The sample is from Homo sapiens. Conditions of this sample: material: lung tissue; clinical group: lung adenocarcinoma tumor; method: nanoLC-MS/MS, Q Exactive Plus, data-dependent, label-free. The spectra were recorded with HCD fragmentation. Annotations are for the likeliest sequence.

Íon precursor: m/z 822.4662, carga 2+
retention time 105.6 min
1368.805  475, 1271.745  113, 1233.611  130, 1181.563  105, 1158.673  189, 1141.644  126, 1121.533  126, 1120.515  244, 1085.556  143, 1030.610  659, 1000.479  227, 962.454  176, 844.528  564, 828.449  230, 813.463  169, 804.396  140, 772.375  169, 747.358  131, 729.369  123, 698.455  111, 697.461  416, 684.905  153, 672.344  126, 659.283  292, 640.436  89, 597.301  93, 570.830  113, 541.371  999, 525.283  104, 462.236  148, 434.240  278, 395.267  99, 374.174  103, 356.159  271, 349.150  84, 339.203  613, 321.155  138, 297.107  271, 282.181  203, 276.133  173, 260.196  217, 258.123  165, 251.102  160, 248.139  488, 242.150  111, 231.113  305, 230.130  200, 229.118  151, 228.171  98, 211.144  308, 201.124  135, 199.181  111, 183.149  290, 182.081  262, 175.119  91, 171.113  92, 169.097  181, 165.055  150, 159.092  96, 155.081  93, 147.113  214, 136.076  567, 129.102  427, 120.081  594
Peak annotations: 147.113 (y1 +K), 260.196 (y2 +L), 541.371 (y5 +PAI), 640.436 (y6 +V), 697.461 (y7 +G), 844.528 (y8 +F), 1030.610 (y9 +W), 1158.673 (y10 +Q), 1271.745 (y11 +L), 1368.805 (y12 +P), 684.905 (y12++), 276.133 (b2 +QF), 129.102 (y1-H2O), 1141.644 (y10-NH3), 258.123 (b2-H2O), 356.159 (b3-NH3), 597.301 (b5-NH3), 1085.556 (b9-H2O), 248.139 (a2), 813.463 (p-H2O++), 169.097 (internal-PA), 183.149 (internal-PL-CO), 211.144 (internal-PL), 242.150 (internal-LQ), 282.181 (internal-PAI), 339.203 (internal-PLQ), 395.267 (internal-PAIL), 525.283 (internal-PLQW), 729.369 (internal-PLQWFG), 120.081 (immonium F), 159.092 (immonium W)
Sequence: QFPLQWFGVPAILK
Chance of being right: 99%
Elemental formula: C83H122N18O17
Intensity explained: 61%
Backbone bonds with an ion: 10 of 13
Protein match: NAD(P)H dehydrogenase [quinone] 1 (NQO1, P15559)
Taxon: Homo sapiens
Residues whose order the peaks leave open: Q1-F2, P10-I12